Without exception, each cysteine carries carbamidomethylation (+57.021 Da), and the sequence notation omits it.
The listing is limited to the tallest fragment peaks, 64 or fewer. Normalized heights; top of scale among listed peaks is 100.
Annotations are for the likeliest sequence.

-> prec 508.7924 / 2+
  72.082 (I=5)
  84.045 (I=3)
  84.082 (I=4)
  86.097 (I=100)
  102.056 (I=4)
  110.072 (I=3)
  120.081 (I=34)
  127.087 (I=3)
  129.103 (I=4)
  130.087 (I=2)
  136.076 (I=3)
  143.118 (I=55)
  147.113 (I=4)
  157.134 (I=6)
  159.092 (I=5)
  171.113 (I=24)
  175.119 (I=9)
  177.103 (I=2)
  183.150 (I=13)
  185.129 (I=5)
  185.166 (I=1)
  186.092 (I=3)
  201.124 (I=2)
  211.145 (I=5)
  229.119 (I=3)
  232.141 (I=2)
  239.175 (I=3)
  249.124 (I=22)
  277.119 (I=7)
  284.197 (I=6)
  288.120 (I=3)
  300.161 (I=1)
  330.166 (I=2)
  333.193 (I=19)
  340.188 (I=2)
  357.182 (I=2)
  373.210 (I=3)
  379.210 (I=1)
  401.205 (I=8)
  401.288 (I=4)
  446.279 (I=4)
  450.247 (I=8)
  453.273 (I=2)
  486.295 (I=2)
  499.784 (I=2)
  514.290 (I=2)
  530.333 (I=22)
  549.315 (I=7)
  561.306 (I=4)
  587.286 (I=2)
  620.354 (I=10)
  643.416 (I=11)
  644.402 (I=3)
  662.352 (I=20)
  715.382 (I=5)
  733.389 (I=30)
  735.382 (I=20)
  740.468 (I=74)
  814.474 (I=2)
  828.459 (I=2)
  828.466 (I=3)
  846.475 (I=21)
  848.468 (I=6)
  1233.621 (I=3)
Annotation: y1 +K 147.113 | y2 +W 333.193 | y3 +I 446.279 | y4 +D 561.306 | y5 +T 662.352 | y6 +A 733.389 | y7 +L 846.475 | b2 +GL 171.113 | b3 +L 284.197 | y1-H2O 129.103 | y1-NH3 130.087 | y6-H2O 715.382 | y7-H2O 828.459 | a2 143.118 | precursor-H2O²⁺ 499.784 | int LA-CO 157.134 | int LA 185.129 | int DI-CO 201.124 | int DI 229.119 | int ATD 288.120 | int TDI 330.166 | int LATD 401.205 | imm(K-NH3) 84.082 | imm(L/I) 86.097 | imm(W) 159.092
Match: GLLATDIWK
Reliability: secure, 99%
Next best: none
PTMs: none
Formula: C48H77N11O13
Matched intensity: 53%
From protein: Cytosine-specific methyltransferase (HWQ14_02120, A0A7H8UAQ8)
Position in protein: 29-37
Taxon: Enterobacter cloacae

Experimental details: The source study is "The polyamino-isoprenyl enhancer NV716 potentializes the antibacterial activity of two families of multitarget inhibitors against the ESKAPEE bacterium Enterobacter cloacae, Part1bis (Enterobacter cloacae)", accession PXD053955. The sample was taken from Enterobacter cloacae. The sample: strain: ATCC 23355; material: cell lysate; extract: streptavidin enrichment of click-labelled proteins. Proteolysis was carried out with trypsin. These spectra were measured on Q Exactive Plus. The peak lists were processed by MaxQuant, which moves fragments of known charge to their 1+ m/z.